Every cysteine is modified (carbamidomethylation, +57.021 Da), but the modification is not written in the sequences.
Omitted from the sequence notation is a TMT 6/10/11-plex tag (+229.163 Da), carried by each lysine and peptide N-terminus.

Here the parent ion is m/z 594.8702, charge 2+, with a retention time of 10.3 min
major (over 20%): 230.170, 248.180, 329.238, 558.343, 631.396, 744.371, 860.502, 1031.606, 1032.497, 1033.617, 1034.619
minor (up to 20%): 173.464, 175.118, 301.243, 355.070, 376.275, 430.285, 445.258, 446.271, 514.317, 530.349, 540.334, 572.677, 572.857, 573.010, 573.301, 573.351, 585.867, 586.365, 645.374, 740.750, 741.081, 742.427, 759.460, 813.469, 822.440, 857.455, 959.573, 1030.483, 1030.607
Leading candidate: VTQPGTK (98%)
Modifications: only the fixed ones; Elemental formula: C47[13C]8H95N11[15N]2O15; Share of listed intensity explained: 49%; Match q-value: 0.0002; Species: Chaetomium thermophilum; Neutral mass: 1187.726 Da
Fragment ions: y1 +K (376.275); y4 +PGT (631.396); y5 +Q (759.460); y6 +T (860.502); b1 +V (329.238); b2 +T (430.285); b3 +Q (558.343); b6 +PGT (813.469); y5-NH3 (742.427); b3-H2O (540.334); a1 (301.243); a3 (530.349); prec-H2O++ (585.867); cleaved tag (230.170)

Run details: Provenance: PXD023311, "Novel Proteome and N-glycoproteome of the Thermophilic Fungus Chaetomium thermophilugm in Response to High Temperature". The sample analysed here came from Thermochaetoides thermophila. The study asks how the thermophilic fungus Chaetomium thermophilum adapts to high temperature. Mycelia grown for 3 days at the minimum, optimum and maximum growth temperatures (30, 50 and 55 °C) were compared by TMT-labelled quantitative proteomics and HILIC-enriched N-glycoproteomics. Conditions of this sample: strain: CGMCC 3.17990; material: mycelium; medium: CCM medium; time: 3 days growth; temperature: 30, 50 and 55 °C mixed in one TMT set; fraction: 14. The proteins were cleaved with trypsin. These are HCD spectra acquired on Q Exactive Plus.